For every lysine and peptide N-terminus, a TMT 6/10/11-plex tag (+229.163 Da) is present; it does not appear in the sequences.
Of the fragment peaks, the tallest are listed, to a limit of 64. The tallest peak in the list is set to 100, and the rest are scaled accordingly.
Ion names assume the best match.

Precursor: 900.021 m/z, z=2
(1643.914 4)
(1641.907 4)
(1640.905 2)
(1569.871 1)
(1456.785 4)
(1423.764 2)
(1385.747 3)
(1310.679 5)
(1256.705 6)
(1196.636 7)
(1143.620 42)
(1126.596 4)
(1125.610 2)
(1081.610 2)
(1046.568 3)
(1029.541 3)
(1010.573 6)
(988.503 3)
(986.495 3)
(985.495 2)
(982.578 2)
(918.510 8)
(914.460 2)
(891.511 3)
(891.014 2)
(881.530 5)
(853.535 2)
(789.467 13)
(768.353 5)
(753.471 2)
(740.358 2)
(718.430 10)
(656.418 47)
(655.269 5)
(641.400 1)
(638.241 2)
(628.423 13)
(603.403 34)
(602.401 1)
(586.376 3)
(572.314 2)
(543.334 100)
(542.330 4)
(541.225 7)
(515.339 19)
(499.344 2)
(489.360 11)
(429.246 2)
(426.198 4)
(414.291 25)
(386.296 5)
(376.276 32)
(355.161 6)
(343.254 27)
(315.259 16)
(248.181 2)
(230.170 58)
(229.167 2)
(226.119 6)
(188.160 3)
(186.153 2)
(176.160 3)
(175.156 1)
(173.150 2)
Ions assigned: 376.276 y1 +K, 489.360 y2 +I, 603.403 y3 +N, 718.430 y4 +D, 789.467 y5 +A, 918.510 y6 +E, 1046.568 y7 +Q, 1143.620 y8 +P, 572.314 y8^2+, 1256.705 y9 +L, 1385.747 y10 +E, 1456.785 y11 +A, 343.254 b1 +L, 414.291 b2 +A, 543.334 b3 +E, 656.418 b4 +L, 753.471 b5 +P, 881.530 b6 +Q, 1010.573 b7 +E, 1081.610 b8 +A, 1196.636 b9 +D, 1310.679 b10 +N, 1423.764 b11 +I, 586.376 y3-17, 1029.541 y7-17, 1125.610 y8-18, 1126.596 y8-17, 315.259 a1, 386.296 a2, 515.339 a3, 628.423 a4, 853.535 a6, 982.578 a7, 891.014 p-18^2+, 891.511 p-17^2+, 226.119 internal-PQ, 355.161 internal-PQE, 426.198 internal-PQEA, 541.225 internal-PQEAD, 655.269 internal-PQEADN, 230.170 cleaved tag
Sequence: LAELPQEADNIK (very strong)
Intensity explained: 91%; Protein: 5'-nucleotidase domain-containing protein 1 (Nt5a, Q961B3); Residues: 379-390; Protein's organism: Drosophila melanogaster

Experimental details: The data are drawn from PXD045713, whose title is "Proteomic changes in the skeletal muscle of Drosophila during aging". Sample source (organism): Drosophila melanogaster. Sample details: run type: fraction series; strain: w1118; material: thorax (skeletal muscle), male; mixed conditions: age 1 week and 8 weeks; fraction: 13. The proteins underwent trypsin digestion. MS/MS on Orbitrap Fusion, fragmentation by HCD.